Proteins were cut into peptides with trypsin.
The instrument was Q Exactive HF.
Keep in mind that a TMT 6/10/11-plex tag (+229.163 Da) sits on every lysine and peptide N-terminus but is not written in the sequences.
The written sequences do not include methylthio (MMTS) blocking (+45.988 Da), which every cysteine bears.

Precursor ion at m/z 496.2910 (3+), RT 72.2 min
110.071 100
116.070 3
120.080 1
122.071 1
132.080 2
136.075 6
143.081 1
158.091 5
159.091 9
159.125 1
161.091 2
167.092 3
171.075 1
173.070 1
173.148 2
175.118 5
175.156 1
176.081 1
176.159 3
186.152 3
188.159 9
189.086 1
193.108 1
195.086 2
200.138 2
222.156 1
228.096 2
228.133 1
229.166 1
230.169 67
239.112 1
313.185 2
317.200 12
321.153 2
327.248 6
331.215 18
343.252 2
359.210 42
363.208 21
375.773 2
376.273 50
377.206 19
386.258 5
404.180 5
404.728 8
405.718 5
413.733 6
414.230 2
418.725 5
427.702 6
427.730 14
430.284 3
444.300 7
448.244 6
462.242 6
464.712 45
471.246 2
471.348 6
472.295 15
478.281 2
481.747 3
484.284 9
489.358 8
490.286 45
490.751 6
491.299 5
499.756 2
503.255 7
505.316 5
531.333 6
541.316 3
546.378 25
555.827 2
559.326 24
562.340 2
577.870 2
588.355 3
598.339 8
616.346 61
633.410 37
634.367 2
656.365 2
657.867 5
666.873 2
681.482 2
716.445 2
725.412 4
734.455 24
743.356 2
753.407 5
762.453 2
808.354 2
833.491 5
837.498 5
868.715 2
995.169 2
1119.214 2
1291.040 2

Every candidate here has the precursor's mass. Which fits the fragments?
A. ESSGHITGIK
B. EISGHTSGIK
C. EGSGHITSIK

B; EISGHTSGIK.

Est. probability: 99%
Marked peaks: 110.071 (Imm-H); 230.169 (tag ion); 616.346 (b4); 376.273 (y1); 490.286 (precursor-18^3); 359.210 (b1); 633.410 (y4); 546.378 (y3); 559.326 (b3); 734.455 (y5); 377.206 (b5^2); 331.215 (a1); 472.295 (b2); 427.730 (b6^2); 598.339 (b4-18); 489.358 (y2); 444.300 (a2); 462.242 (b7-18^2); 531.333 (a3); 490.751 (b8-18^2); 471.348 (y2-18); 753.407 (b5); 418.725 (b6-18^2); 725.412 (a5); 541.316 (b3-18); 167.092 (internal-GH-28); 588.355 (a4); 195.086 (internal-GH); 161.091 (internal-TS-28); 716.445 (y5-18); 499.756 (b8^2); 555.827 (y9-18^2); 471.246 (b7^2); 189.086 (internal-TS); 239.112 (internal-HT); 171.075 (internal-TS-18)